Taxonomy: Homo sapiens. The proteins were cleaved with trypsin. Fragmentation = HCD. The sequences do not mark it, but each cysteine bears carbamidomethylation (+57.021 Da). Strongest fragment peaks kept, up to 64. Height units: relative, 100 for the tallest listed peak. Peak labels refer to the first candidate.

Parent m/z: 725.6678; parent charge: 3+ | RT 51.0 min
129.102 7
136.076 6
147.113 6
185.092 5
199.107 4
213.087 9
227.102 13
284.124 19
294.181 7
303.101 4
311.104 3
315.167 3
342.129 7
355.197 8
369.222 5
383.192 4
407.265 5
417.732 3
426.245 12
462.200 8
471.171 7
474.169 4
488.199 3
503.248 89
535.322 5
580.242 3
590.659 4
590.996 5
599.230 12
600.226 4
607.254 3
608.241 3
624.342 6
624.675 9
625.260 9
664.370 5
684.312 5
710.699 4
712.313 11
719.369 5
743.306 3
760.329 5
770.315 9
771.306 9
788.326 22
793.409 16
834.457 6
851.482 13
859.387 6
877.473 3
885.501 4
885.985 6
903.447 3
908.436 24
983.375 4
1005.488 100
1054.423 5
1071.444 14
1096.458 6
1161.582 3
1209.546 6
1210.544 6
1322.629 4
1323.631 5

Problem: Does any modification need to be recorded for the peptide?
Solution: Yes. Modification entry: oxidation on M4.

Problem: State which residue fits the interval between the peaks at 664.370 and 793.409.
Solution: The gap equals 129.039 and corresponds to glutamate (E), which has a residue mass of 129.043.

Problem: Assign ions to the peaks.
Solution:
- y_1+, 147.11
- y_2+, 294.18
- y_3+, 407.27
- y_4+, 535.32
- y_5+, 664.37
- y_6+, 793.41
- y_7+, 908.44
- y_8+, 1005.49
- y_8++, 503.25
- y_10+, 1161.58
- b_3+, 315.17
- b_4+, 462.20
- b_5+, 625.26
- b_6+, 788.33
- b_9+, 1071.44
- y_1-H2O+, 129.10
- b_5-H2O+, 607.25
- b_5-NH3+, 608.24
- b_6-H2O+, 770.32
- b_6-NH3+, 771.31
- b_9-NH3+, 1054.42
- a_6+, 760.33
- int. PD-CO, 185.09
- int. PE-CO, 199.11
- int. PD, 213.09
- int. PE, 227.10
- int. PEG, 284.12
- int. M[+15.9949]Y, 311.10
- int. PDE, 342.13
- int. PEGV, 383.19
- int. PDEE, 471.17
- int. M[+15.9949]YY, 474.17
- int. PDEEQ, 599.23
- int. PDEEQL, 712.31
- imm(Y), 136.08

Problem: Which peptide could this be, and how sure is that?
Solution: NSLM[+15.9949]YYPEGVPDEEQLFK (confidence 99%)

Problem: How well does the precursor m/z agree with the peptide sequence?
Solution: The theoretical value, m/z 725.6699, yields a relative error of -2.9 ppm.